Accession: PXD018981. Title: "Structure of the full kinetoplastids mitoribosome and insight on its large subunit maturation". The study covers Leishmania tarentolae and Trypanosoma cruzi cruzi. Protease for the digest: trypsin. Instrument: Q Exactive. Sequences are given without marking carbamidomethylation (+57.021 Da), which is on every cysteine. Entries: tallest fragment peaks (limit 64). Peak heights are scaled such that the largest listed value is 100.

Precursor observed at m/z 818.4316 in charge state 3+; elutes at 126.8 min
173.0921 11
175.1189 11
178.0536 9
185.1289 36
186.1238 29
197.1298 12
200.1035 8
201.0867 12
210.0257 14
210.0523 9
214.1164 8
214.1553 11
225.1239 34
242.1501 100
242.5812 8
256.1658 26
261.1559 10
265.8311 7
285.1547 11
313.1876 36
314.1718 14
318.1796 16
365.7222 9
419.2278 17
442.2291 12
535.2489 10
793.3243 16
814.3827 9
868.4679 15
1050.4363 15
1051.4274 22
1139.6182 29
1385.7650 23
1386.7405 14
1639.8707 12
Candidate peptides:
  LAAAAENSSPGVFVSAITGDHAIVR (prob. 90%)
Formula: C107H173N31O35
Theoretical neutral mass: 2452.2710 Da
Organism: Leishmania tarentolae
Explained peaks: 175.1189 y1; 185.1289 b2; 256.1658 b3; 285.1547 internal AAAA; 868.4679 y8; 1139.6182 y11; 1385.7650 y13